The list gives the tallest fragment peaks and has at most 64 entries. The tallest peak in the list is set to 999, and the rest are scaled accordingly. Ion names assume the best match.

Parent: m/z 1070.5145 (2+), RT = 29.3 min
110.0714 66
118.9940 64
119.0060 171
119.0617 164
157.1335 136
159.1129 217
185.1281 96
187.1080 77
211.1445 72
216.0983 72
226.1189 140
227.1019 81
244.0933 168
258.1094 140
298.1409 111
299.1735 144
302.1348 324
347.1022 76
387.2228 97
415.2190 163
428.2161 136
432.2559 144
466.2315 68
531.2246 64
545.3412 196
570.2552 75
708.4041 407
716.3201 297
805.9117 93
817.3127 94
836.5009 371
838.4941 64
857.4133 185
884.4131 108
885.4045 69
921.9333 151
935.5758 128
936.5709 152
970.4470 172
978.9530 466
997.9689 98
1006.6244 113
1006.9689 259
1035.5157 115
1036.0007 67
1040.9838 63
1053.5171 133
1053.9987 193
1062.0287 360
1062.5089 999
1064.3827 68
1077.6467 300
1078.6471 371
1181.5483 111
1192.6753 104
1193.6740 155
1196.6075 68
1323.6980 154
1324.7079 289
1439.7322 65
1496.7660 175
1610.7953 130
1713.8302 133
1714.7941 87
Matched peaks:
* 432.2559 = y3+ +REK
* 545.3412 = y4+ +L
* 708.4041 = y5+ +Y
* 836.5009 = y6+ +K
* 935.5758 = y7+ +V
* 1006.6244 = y8+ +A
* 1077.6467 = y9+ +A
* 1192.6753 = y10+ +D
* 1323.6980 = y11+ +M
* 185.1281 = b2+ +AL
* 299.1735 = b3+ +N
* 428.2161 = b4+ +E
* 531.2246 = b5+ +C
* 817.3127 = b8+ +NGD
* 157.1335 = a2+
* 258.1094 = internal-DAA
* 347.1022 = internal-NEC
* 1078.6471 = y9+ 13C
Ranking:
1) ALNECNGDMDAAVKYLREK (confident, 99%)
Molecular formula: C89H146N26O31S2
Mass error: +2.6 ppm
Share of listed intensity explained: 30%
Bonds covered: 13 of 18
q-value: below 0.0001
Stretches of unproven order: A1-L2, N6-D8, R17-K19

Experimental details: The origin of the sample is Akkermansia muciniphila ATCC BAA-835. Sample details: strain: MucT (ATCC BAA-835); material: cells; medium: basal medium; treatment: vehicle control; time: 12 h. Proteolysis was carried out with trypsin. Mass spectrometer: Orbitrap Exploris 480. Fragmentation method: HCD.